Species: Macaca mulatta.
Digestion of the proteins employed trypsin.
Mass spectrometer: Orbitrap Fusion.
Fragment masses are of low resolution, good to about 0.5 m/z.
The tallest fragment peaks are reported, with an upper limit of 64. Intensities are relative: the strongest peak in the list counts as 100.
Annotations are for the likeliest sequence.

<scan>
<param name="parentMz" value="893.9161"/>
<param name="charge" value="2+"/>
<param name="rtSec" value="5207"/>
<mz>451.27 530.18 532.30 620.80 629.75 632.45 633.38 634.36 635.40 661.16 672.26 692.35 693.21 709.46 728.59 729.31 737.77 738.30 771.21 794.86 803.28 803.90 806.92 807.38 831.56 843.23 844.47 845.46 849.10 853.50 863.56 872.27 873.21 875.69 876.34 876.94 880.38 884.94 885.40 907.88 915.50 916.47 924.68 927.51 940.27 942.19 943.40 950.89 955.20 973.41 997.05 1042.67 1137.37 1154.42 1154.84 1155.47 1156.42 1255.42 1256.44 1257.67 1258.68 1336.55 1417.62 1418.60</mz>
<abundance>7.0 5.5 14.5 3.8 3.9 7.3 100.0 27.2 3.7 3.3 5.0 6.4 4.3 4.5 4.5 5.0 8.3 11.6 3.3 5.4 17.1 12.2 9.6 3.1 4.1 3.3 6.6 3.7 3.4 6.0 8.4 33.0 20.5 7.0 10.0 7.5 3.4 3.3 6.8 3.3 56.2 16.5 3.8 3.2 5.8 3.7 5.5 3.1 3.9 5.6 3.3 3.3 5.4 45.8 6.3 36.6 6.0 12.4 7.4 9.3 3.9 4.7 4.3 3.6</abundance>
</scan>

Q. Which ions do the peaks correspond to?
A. 530.18 [y4], 661.16 [y5], 872.27 [y7], 943.40 [y8], 1154.42 [y10], 1255.42 [y11], 532.30 [b2], 633.38 [b3], 844.47 [b5], 915.50 [b6], 1257.67 [b9], 1417.62 [b10], 1137.37 [y10-NH3], 884.94 [precursor-H2O++], 634.36 [b3 13C], 845.46 [b5 13C], 873.21 [y7 13C], 916.47 [b6 13C], 1256.44 [y11 13C], 1258.68 [b9 13C], 1418.60 [b10 13C]

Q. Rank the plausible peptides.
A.
#1 [TMTpro]-NLTPNAPNMC[Carbamidomethyl]GMY, very high, 99%

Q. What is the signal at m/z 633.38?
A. The peak at m/z 633.38 is b3: the first 3 residues (NLT), charge 1+.

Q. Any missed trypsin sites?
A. No missed sites.

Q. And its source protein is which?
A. Sperm acrosome membrane-associated protein 3 (EGK_08386, G7NGU9), residues 153 to 165 (shared; other genes: 1).

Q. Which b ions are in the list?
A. b2, b3, b5, b6, b9 and b10.